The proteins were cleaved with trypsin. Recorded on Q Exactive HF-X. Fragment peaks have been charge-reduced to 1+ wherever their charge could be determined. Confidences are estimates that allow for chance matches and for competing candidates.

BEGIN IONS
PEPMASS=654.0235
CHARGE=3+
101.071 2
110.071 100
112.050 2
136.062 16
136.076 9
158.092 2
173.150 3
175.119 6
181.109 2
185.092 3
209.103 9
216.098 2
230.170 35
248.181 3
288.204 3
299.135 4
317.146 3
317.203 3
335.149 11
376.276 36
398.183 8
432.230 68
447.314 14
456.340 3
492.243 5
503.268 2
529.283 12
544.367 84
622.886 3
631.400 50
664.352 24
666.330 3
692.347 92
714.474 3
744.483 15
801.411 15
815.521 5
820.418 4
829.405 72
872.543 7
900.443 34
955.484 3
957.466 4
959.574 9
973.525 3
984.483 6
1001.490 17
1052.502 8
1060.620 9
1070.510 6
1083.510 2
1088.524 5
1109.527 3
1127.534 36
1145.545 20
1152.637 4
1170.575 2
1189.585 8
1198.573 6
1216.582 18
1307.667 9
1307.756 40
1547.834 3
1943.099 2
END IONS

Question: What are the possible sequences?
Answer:
1. (+229.16)-SDPYHATSGALSPAK(+229.16) - 99%

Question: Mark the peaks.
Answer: 110.07 is imm. H, 692.35 is b_4, 544.37 is y_3, 829.41 is b_5, 432.23 is b_2, 631.40 is y_4, 376.28 is y_1, 1127.53 is b_9-18, 230.17 is whole tag, 900.44 is b_6, 664.35 is a_4, 1145.55 is b_9, 1216.58 is b_10, 1001.49 is b_7, 744.48 is y_5, 801.41 is a_5, 447.31 is y_2, 529.28 is b_3, 209.10 is internal HA, 959.57 is y_8, 136.08 is imm. Y, 1060.62 is y_9, 398.18 is internal PYH, 872.54 is y_7, 1070.51 is b_8-18, 1198.57 is b_10-18, 815.52 is y_6, 492.24 is b_7-18(2+), 1088.52 is b_8, 317.15 is internal ATSG, 317.20 is b_1, 185.09 is internal SP, 216.10 is internal SGA, 181.11 is internal HA-28

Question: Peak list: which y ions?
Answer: y1, y2, y3, y4, y5, y6, y7, y8 and y9.

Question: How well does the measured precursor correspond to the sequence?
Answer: That is an error of +1.0 ppm, since the calculated m/z is 654.0229.